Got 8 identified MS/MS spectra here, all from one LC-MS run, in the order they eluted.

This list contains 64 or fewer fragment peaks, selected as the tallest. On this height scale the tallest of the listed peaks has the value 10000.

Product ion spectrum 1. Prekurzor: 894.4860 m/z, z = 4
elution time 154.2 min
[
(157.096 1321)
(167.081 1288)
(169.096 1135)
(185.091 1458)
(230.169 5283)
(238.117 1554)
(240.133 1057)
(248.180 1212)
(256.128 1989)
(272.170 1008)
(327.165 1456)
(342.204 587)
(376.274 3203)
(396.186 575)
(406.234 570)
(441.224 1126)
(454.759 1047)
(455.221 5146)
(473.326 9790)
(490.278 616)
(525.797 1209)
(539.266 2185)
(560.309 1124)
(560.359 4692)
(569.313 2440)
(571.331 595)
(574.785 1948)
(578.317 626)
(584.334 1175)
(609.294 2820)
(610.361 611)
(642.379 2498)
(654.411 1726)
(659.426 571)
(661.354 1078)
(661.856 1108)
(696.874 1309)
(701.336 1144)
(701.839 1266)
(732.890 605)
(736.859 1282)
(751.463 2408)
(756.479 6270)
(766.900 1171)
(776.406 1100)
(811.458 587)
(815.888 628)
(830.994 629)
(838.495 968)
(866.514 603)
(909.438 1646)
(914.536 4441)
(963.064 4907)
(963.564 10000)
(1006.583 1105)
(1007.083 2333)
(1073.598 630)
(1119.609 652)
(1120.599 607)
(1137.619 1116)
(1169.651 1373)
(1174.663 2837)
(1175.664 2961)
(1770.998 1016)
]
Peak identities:
- internal-SP-CO, 157.096
- internal-SP-H2O, 167.081
- internal-PA, 169.096
- internal-SP, 185.091
- intact tag, 230.169
- internal-ASP-H2O, 238.117
- internal-PAA, 240.133
- internal-ASP, 256.128
- y3-NH3++, 272.170
- internal-PAAS, 327.165
- b4-H3PO4++, 342.204
- y1, 376.274
- b5-H3PO4++, 406.234
- b6-H3PO4++, 454.759
- b5++, 455.221
- y2, 473.326
- b7-H3PO4++, 490.278
- b8-H3PO4++, 525.797
- b7++, 539.266
- y3, 560.359
- b9-H3PO4++, 569.313
- b8++, 574.785
- b3-H3PO4, 584.334
- b9-H2O++, 609.294
- y15+++, 642.379
- internal-PAGAK[+229.1629], 654.411
- y4, 659.426
- b11-H3PO4++, 661.354
- b11-H3PO4++ M+1, 661.856
- b12-H3PO4++, 696.874
- b11-H2O++, 701.336
- b11-H2O++ M+1, 701.839
- b12-H2O++, 736.859
- internal-PPAGAK[+229.1629], 751.463
- y5, 756.479
- b5-H3PO4, 811.458
- b14-H2O++, 815.888
- b5, 909.438
- y14++, 914.536
- y15++, 963.064
- y15++ M+1, 963.564
- y16++, 1006.583
- y16++ M+1, 1007.083
- b9-H3PO4, 1137.619
- y20++, 1169.651
- y9, 1174.663
- y9 M+1, 1175.664
Best candidate: [+229.1629]-ERS[+79.9663]VQPAASPSAASPPAGAK[+229.1629]PTGYPVSPK[+229.1629] with an M+2 precursor
Assignment confidence: 99%
Modified residues: a TMT 6/10/11-plex tag on the N-terminus, phosphorylation on S3, a TMT 6/10/11-plex tag on K20 and a TMT 6/10/11-plex tag on K29
Theoretical neutral mass: 3571.9008 Da
Explained intensity: 89%

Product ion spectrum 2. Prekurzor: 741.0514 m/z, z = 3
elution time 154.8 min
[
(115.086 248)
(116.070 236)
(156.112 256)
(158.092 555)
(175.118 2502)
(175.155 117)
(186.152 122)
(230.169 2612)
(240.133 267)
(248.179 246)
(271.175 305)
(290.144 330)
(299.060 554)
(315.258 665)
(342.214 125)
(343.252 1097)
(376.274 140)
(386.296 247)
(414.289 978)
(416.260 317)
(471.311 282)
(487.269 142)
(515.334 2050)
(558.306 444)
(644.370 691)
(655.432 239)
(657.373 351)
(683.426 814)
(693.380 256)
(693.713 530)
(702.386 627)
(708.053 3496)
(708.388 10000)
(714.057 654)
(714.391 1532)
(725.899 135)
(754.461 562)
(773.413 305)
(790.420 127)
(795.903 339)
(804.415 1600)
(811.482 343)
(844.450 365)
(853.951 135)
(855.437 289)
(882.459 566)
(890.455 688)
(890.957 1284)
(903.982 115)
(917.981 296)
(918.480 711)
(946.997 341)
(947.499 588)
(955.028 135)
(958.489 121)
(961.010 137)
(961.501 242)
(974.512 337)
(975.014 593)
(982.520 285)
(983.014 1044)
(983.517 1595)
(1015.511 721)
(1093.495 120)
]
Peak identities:
- y1-NH3, 158.092
- y1, 175.118
- intact tag, 230.169
- internal-PAA, 240.133
- y2-NH3, 271.175
- a1, 315.258
- y3-NH3, 342.214
- b1, 343.252
- a2, 386.296
- b2, 414.289
- y4, 416.260
- b3, 515.334
- y6, 644.370
- a5, 655.432
- b5, 683.426
- precursor-H3PO4+++, 708.053
- precursor-H3PO4+++ M+1, 708.388
- b6, 754.461
- y7, 773.413
- b15-H3PO4++, 804.415
- b7, 811.482
- y8, 844.450
- b16-H3PO4++, 853.951
- b17-H3PO4++, 882.459
- y19-H3PO4++, 890.455
- y19-H3PO4++ M+1, 890.957
- b18-H3PO4++, 917.981
- b18-H3PO4++ M+1, 918.480
- y9, 958.489
- b19-H3PO4++, 974.512
- b19-H3PO4++ M+1, 975.014
- y10, 1015.511
Best candidate: [+229.1629]-LATPAAGAS[+79.9663]RGNAEEVGALR with an M+1 precursor
Assignment confidence: 99%
Modified residues: a TMT 6/10/11-plex tag on the N-terminus and phosphorylation on S9
Theoretical neutral mass: 2219.1262 Da
Explained intensity: 74%

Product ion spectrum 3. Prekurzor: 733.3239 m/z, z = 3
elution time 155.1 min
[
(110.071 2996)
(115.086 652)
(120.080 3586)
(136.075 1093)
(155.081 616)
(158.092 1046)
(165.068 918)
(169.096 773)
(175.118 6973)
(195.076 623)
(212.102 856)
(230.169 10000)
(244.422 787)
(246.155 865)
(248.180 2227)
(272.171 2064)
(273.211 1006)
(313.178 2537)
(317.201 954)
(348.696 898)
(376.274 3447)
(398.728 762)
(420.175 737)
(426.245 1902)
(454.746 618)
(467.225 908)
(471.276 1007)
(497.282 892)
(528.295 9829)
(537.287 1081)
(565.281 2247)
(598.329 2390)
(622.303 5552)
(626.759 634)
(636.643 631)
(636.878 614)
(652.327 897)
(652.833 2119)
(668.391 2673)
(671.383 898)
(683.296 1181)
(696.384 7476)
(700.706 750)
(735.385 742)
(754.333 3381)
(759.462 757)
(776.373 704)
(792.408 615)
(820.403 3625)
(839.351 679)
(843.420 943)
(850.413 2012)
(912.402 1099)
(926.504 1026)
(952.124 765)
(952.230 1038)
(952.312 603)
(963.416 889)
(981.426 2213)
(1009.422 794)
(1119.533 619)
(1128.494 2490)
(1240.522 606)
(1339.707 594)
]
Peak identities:
- Imm-F, 120.080
- Imm-Y, 136.075
- y1-NH3, 158.092
- y1, 175.118
- internal-PGG, 212.102
- intact tag, 230.169
- b1, 317.201
- y3, 467.225
- b3, 471.276
- b4, 528.295
- a6, 668.391
- y5, 683.296
- b6, 696.384
- y6, 754.333
- b7, 843.420
- y8, 912.402
- y9-H3PO4, 981.426
- y10-H3PO4, 1128.494
Best candidate: [+229.1629]-SPGGPAM[+15.9949]QFS[+79.9663]GTASEYER with an M+1 precursor
Assignment confidence: 95%
Other possibilities: [+229.1629]-SPGGPAM[+15.9949]QFSGT[+79.9663]ASEYER with an M+1 precursor (confidence 5%)
Modified residues: a TMT 6/10/11-plex tag on the N-terminus, oxidation on M7 and phosphorylation on S10
Theoretical neutral mass: 2195.9398 Da
Explained intensity: 49%

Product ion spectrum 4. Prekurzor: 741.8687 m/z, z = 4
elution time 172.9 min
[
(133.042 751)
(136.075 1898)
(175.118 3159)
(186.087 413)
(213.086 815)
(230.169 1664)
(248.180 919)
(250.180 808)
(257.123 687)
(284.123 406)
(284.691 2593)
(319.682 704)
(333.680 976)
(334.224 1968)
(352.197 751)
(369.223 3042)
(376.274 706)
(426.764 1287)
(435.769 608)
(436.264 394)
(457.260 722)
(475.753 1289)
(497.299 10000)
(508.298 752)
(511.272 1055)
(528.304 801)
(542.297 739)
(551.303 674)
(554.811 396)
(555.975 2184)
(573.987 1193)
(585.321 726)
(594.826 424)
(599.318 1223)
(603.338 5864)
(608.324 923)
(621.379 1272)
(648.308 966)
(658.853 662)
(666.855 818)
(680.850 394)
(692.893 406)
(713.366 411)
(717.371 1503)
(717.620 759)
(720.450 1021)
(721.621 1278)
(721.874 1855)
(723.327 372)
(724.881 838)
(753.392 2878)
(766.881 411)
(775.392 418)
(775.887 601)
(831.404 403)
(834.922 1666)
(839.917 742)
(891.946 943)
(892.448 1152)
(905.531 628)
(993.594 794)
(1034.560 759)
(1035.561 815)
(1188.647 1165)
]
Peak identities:
- Imm-C(cam), 133.042
- Imm-Y, 136.075
- y1, 175.118
- internal-AN, 186.087
- internal-PD, 213.086
- intact tag, 230.169
- b2++, 250.180
- internal-ANA, 257.123
- internal-PDA, 284.123
- b3-H3PO4++, 284.691
- b3++, 333.680
- b4-H3PO4++, 334.224
- y3-NH3, 352.197
- y3, 369.223
- b6-H3PO4++, 426.764
- b6++, 475.753
- y9++, 497.299
- y4-NH3, 508.298
- b7++, 511.272
- b8-H3PO4++, 542.297
- y10++, 554.811
- y11-NH3++, 594.826
- b9-H3PO4++, 599.318
- y11++, 603.338
- y5-NH3, 621.379
- b9++, 648.308
- y12-H2O++, 658.853
- b10-H3PO4++, 680.850
- y6-NH3, 720.450
- y13++, 724.881
- y14++, 753.392
- y15++, 834.922
- y16++, 891.946
- y16++ M+1, 892.448
- y8-NH3, 905.531
- y9, 993.594
- y11-NH3, 1188.647
Best candidate: [+229.1629]-LRS[+79.9663]VANAC[+57.0215]NYGNEPDAGQVLRPPR with an M+1 precursor
Assignment confidence: 99%
Modified residues: a TMT 6/10/11-plex tag on the N-terminus, phosphorylation on S3 and carbamidomethylation on C8
Theoretical neutral mass: 2962.4436 Da
Explained intensity: 72%

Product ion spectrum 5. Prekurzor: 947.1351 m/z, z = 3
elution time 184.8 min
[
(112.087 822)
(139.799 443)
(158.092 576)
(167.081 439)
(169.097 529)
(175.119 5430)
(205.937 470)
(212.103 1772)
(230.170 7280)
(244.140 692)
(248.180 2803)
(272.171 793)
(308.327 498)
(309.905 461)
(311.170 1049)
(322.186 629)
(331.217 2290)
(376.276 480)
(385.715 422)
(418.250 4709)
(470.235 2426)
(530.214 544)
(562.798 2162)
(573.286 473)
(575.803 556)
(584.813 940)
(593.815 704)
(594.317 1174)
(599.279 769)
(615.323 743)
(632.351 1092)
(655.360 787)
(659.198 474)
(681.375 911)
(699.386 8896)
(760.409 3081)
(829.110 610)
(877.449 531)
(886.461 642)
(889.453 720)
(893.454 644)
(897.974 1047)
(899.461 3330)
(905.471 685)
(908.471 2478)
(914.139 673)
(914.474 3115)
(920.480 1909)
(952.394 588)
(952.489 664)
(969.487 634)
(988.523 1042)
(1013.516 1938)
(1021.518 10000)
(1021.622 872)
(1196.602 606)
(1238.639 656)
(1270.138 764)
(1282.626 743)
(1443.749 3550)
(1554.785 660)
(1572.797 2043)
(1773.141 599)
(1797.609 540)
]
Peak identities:
- Imm-R-NH3, 112.087
- y1-NH3, 158.092
- y1, 175.119
- internal-PN, 212.103
- intact tag, 230.170
- internal-PNV, 311.170
- y2, 322.186
- b1, 331.217
- b2, 418.250
- internal-PRTD, 470.235
- b9-H3PO4++, 584.813
- internal-PRTDE, 599.279
- y5-NH3, 615.323
- y5, 632.351
- b5-H3PO4, 699.386
- y6, 760.409
- y7, 889.453
- precursor-H3PO4+++, 914.139
- precursor-H3PO4+++ M+1, 914.474
- y8, 988.523
- y18++, 1021.518
- y13, 1443.749
- y14-H2O, 1554.785
- y14, 1572.797
Best candidate: [+229.1629]-TSPTT[+79.9663]PRTDEPSSLAVEQPNVFR with an M+1 precursor
Assignment confidence: 95%
Modified residues: a TMT 6/10/11-plex tag on the N-terminus and phosphorylation on T5
Theoretical neutral mass: 2837.3800 Da
Explained intensity: 64%

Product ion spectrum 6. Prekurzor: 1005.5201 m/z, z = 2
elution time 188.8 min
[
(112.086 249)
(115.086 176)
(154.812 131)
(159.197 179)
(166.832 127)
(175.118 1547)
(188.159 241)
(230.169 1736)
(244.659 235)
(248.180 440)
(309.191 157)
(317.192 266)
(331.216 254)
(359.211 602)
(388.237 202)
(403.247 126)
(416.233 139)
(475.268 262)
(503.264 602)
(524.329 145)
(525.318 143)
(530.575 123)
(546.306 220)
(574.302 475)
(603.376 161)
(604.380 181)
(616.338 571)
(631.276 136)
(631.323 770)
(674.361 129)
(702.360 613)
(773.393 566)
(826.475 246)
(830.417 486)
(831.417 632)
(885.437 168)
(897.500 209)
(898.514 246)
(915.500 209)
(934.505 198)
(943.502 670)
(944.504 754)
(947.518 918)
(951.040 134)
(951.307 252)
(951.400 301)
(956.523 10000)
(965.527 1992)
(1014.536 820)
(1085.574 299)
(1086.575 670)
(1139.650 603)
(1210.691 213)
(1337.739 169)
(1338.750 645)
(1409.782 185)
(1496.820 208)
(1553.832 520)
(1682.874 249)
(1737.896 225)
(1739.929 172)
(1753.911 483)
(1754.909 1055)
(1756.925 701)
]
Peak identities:
- Imm-R-NH3, 112.086
- y1, 175.118
- intact tag, 230.169
- a1, 331.216
- b1, 359.211
- a2, 388.237
- b2, 416.233
- a3, 475.268
- b3, 503.264
- a4, 546.306
- b4, 574.302
- y5, 603.376
- y5 M+1, 604.380
- b5, 631.323
- a6, 674.361
- b6, 702.360
- b7, 773.393
- y8-H3PO4, 826.475
- b8, 830.417
- b8 M+1, 831.417
- a9, 915.500
- b9, 943.502
- b9 M+1, 944.504
- b10, 1014.536
- b11, 1085.574
- b11 M+1, 1086.575
- y15-H3PO4, 1337.739
- y15-H3PO4 M+1, 1338.750
Best candidate: [+229.1629]-EGSAGAAGLAAGPS[+79.9663]LTTIR with an M+1 precursor
Assignment confidence: 85%
Other possibilities: [+229.1629]-EGSAGAAGLAAGPSLT[+79.9663]TIR with an M+1 precursor (confidence 5%); [+229.1629]-EGSAGAAGLAAGPSLTT[+79.9663]IR with an M+1 precursor (confidence 5%)
Modified residues: a TMT 6/10/11-plex tag on the N-terminus and phosphorylation on S14
Theoretical neutral mass: 2008.0193 Da
Explained intensity: 39%

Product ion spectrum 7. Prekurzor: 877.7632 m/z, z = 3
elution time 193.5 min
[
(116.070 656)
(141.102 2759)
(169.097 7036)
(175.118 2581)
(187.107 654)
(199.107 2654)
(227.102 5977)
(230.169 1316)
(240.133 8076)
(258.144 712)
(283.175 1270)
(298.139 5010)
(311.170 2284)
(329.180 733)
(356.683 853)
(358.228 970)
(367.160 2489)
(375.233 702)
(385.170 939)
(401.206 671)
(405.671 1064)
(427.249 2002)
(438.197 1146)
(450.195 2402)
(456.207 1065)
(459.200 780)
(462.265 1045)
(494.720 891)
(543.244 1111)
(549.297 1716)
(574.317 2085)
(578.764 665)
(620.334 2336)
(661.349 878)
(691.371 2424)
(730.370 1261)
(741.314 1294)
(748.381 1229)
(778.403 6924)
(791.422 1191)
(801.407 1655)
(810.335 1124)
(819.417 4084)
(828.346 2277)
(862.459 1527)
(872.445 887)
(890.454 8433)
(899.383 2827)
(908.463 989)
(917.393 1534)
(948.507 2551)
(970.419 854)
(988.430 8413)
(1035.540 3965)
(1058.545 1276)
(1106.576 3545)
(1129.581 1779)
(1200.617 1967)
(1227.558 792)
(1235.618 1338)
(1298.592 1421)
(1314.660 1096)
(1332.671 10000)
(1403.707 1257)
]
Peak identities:
- internal-AP-CO, 141.102
- internal-AP, 169.097
- y1, 175.118
- internal-VS, 187.107
- internal-PE-CO, 199.107
- internal-PE, 227.102
- intact tag, 230.169
- internal-AAP, 240.133
- internal-SAV, 258.144
- internal-APE, 298.139
- internal-AAPA, 311.170
- internal-ASAV, 329.180
- b2, 358.228
- y3, 375.233
- internal-PEAS, 385.170
- b3-H3PO4, 427.249
- internal-PEASA, 456.207
- y4, 462.265
- y5, 549.297
- b4-H3PO4, 574.317
- y6, 620.334
- b5-H3PO4, 661.349
- y7, 691.371
- b5-H2O, 741.314
- b6-H3PO4, 748.381
- y8, 778.403
- b7-H3PO4, 819.417
- b6-H2O, 828.346
- b8-H3PO4, 890.454
- b7-H2O, 899.383
- b7, 917.393
- y10, 948.507
- b8-H2O, 970.419
- b8, 988.430
- y11, 1035.540
- b10-H3PO4, 1058.545
- y12, 1106.576
- b11-H3PO4, 1129.581
- b12-H3PO4, 1200.617
- b11, 1227.558
- y13, 1235.618
- b12, 1298.592
- y14-H2O, 1314.660
- y14, 1332.671
- y15, 1403.707
Best candidate: [+229.1629]-GAS[+79.9663]FSSAAPAAAPEASAVSAASSSLR with an M+1 precursor
Assignment confidence: 99%
Modified residues: a TMT 6/10/11-plex tag on the N-terminus and phosphorylation on S3
Theoretical neutral mass: 2629.2588 Da
Explained intensity: 85%

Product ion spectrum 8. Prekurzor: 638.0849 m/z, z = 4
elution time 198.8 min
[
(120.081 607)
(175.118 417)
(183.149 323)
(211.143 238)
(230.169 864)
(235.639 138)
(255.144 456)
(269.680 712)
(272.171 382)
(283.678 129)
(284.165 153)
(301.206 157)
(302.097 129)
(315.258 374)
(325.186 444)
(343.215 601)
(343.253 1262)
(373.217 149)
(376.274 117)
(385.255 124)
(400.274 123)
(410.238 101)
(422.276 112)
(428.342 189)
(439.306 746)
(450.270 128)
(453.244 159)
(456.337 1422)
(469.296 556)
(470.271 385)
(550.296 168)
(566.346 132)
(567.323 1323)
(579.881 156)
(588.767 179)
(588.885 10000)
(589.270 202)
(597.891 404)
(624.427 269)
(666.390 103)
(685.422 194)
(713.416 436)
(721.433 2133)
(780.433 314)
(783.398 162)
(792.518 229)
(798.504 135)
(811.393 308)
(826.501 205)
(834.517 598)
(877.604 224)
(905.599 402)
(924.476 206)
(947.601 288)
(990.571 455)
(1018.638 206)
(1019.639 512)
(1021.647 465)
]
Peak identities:
- Imm-F, 120.081
- y1, 175.118
- intact tag, 230.169
- y4++, 235.639
- y5++, 284.165
- b1, 301.206
- internal-DEG, 302.097
- y6-NH3++, 325.186
- y3, 373.217
- b2, 400.274
- y4-NH3, 453.244
- b3-H3PO4, 469.296
- y4, 470.271
- y5-NH3, 550.296
- b4-H3PO4, 566.346
- y5, 567.323
- y6, 666.390
- b5-H3PO4, 713.416
- y7, 780.433
- a5, 783.398
- b5, 811.393
- b6-H3PO4, 826.501
- b6, 924.476
- y9, 990.571
Best candidate: [+229.1629]-AVS[+79.9663]PFIFSDEGVPINVPPPTR with an M+1 precursor
Assignment confidence: 95%
Modified residues: a TMT 6/10/11-plex tag on the N-terminus and phosphorylation on S3
Theoretical neutral mass: 2547.2977 Da
Explained intensity: 25%

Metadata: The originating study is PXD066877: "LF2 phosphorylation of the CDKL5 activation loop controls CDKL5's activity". Source organism: Chlamydomonas reinhardtii. The study asks how the kinase CDKL5 (LF5) is activated by LF2 and how its loss changes cilia in Chlamydomonas. Purified flagella from wild type and lf5 mutant cells, along with CDKL5 mutant and rescued strains, were compared by TMT-labelled proteomics and phosphoproteomics. Each run holds a TMT mix of several strains. Sample details: method: TMT 6-plex, Q Exactive Plus. The protease used was trypsin. Fragmentation was carried out by HCD.